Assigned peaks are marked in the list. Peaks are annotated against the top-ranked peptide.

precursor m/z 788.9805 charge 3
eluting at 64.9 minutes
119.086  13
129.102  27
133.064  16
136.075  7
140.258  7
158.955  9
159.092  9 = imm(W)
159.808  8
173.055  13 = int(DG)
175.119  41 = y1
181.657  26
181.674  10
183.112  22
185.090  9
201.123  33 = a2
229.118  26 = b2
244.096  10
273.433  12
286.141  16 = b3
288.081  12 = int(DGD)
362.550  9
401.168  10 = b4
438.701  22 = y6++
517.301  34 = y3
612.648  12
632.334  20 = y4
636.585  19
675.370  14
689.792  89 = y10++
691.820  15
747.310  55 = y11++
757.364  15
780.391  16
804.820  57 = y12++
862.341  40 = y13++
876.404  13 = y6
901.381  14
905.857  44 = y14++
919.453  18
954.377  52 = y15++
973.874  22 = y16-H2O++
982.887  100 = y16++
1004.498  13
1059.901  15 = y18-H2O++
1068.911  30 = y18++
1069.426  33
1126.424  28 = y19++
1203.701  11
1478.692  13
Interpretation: LDGDGPSDDDSWNDEDDWRR (0.99)
Chemical formula: C96H133N29O42 | Monoisotopic mass: 2363.9163 Da | Bonds covered: 14 of 19 | Source protein: DUF3073 domain-containing protein (Rv0810c, I6XWB9) | Taxon: Mycobacterium tuberculosis

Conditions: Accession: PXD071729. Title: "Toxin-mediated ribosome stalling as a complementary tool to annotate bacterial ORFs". organism=Mycobacterium tuberculosis H37Rv. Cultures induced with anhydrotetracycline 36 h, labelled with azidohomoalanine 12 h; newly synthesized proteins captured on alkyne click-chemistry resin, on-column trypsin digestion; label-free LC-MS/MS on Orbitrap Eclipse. For digestion, trypsin was used. Instrument: Orbitrap Eclipse.